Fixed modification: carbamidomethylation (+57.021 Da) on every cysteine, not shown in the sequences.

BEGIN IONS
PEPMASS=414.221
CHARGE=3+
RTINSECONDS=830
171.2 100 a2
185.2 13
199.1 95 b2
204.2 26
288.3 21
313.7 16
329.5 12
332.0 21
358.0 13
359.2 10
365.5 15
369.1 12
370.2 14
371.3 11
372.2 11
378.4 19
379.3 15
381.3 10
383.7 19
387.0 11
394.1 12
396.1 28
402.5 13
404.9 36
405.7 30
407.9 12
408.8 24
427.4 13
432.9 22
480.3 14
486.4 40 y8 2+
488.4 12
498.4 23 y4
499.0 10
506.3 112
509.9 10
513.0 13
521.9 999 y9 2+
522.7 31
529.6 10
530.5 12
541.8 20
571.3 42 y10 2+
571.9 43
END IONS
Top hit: VVAVCTIADHR (prob. 0.99)
Formula: C52H89N17O16S
Calculated mass: 1239.6394 Da
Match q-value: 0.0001

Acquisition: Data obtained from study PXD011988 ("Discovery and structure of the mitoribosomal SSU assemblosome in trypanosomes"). Source species: Trypanosoma brucei brucei TREU927. Recorded for this sample: strain: TREU927; material: affinity-purified mitoribosomal small subunit assembly intermediate. The digesting enzyme was trypsin. Instrument used: LTQ Orbitrap Elite. Fragment m/z values are accurate only to about 0.5.